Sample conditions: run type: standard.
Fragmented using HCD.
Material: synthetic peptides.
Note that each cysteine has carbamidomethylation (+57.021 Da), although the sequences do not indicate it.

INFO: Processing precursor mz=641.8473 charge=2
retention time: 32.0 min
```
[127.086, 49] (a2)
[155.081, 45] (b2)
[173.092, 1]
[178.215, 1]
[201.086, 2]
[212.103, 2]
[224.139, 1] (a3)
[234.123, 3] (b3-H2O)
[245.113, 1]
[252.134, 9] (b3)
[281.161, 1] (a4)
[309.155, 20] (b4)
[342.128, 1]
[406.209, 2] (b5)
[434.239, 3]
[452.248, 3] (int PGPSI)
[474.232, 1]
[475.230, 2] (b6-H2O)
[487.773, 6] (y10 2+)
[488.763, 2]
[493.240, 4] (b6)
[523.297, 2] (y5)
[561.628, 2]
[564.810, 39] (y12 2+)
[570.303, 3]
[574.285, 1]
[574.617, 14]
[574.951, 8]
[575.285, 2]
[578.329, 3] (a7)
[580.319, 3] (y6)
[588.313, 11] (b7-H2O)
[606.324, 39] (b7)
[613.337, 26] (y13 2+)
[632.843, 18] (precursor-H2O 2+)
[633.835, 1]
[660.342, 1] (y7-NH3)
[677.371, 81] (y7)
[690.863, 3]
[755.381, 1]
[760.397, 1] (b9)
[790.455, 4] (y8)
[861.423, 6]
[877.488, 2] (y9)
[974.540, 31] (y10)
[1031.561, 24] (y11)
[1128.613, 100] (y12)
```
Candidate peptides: {"GPPGPSIPGPPGPR": 0.99}
Modifications: none | Formula: C58H91N17O16 | Calculated monoisotopic mass: 1281.6830 Da | Mass error: -2.3 ppm | Order taken from the database: P10-R14